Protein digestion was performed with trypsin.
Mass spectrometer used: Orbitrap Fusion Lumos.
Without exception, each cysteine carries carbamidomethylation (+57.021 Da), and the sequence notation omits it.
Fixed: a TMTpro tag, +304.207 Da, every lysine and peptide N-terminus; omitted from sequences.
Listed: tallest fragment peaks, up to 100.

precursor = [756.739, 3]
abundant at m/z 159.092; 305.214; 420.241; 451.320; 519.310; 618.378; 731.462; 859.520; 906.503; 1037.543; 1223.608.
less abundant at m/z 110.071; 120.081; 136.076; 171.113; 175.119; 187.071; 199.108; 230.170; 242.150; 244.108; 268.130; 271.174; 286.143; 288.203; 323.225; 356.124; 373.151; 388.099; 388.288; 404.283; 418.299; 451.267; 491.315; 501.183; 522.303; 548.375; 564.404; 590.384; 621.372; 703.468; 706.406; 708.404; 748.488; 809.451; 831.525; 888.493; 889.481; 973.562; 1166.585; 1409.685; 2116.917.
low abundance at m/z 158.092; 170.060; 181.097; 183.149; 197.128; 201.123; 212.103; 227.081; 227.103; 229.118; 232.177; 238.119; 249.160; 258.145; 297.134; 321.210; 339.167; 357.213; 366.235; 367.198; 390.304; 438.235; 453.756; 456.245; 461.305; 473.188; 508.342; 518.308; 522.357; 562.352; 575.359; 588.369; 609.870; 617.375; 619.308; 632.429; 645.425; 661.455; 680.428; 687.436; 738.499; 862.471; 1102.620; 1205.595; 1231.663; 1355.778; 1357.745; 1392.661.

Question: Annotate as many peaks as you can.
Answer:
906.503,y8
618.378,b3
159.092,Imm-W
859.520,b5
519.310,b2
731.462,b4
1223.608,y11
420.241,b1
1037.543,y9
305.214,cleaved tag
175.119,y1
708.404,y6
1409.685,y12
809.451,y7
590.384,a3
136.076,Imm-Y
1166.585,y10
522.303,y4
288.203,y2
244.108,int(WG)
373.151,int(WGE)
242.150,int(LQ)
491.315,a2
171.113,int(VA)
199.108,int(PT)
621.372,y5
187.071,int(GE)
889.481,y8-17
888.493,y8-18
271.174,y2-17
703.468,a4
831.525,a5
451.267,y3
456.245,int(PTSVA)
1102.620,b7
258.145,int(SVA)
181.097,int(PT-18)
1231.663,b8
1205.595,y11-18
1392.661,y12-17
619.308,int(PTSVAY)
158.092,y1-17
453.756,y8(2+)

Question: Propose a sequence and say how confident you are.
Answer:
1) DVVLQWGEMPTSVAYIR [high, 99%]

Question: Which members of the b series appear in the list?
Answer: b1, b2, b3, b4, b5, b7 and b8.

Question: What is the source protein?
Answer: Mitogen-activated protein kinase kinase kinase kinase 4 (Map4k4, P97820), residues 1147 to 1163; the same sequence is also encoded elsewhere (other genes: 1).

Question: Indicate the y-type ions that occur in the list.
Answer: y1, y2, y3, y4, y5, y6, y7, y8, y9, y10, y11 and y12.

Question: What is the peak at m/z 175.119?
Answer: m/z 175.119 is identified as y1, representing the last residue (R), charge 1+.